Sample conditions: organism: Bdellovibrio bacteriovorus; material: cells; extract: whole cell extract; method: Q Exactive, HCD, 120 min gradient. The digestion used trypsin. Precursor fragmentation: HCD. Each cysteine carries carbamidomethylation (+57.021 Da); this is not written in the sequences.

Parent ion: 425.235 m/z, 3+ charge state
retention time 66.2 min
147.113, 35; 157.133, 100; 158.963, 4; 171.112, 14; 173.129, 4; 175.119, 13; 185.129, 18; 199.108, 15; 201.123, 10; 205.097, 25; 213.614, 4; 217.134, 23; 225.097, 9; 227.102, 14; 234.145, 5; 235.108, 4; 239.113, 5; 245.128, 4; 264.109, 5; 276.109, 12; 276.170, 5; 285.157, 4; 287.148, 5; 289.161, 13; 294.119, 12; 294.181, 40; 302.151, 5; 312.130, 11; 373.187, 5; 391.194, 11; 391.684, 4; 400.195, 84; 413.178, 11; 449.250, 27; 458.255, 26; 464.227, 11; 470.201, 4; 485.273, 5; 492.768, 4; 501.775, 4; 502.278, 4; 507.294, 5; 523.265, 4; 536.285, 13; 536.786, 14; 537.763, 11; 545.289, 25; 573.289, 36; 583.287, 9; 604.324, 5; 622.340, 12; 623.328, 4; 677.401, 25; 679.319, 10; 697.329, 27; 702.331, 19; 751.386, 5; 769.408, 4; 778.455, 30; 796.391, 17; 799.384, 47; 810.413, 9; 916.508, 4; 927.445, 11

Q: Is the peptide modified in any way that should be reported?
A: Nope.

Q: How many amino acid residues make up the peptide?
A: The peptide has 12 residues.

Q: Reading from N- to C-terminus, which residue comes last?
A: Lysine, written K.

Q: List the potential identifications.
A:
* ALSSHTGINVFK (99%)

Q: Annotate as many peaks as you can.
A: 147.113 [y1+] | 294.181 [y2+] | 507.294 [y4+] | 677.401 [y6+] | 778.455 [y7+] | 458.255 [y8++] | 501.775 [y9++] | 545.289 [y10++] | 185.129 [b2+] | 276.170 [y2-H2O+] | 449.250 [y8-H2O++] | 492.768 [y9-H2O++] | 536.285 [y10-H2O++] | 157.133 [a2+] | 285.157 [internal GIN] | 294.119 [internal SSH-H2O] | 312.130 [internal SSH] | 413.178 [internal SSHT] | 502.278 [y9++ isotope] | 536.786 [y10-H2O++ isotope]
Further peaks fit a co-eluting peptide: TPFGAPEFHNR, 3+, precursor 424.88. Ions: 175.119 [y1+] | 199.108 [b2+] | 289.161 [y2+] | 573.289 [y4+] | 702.331 [y5+] | 799.384 [y6+] | 927.445 [y8+]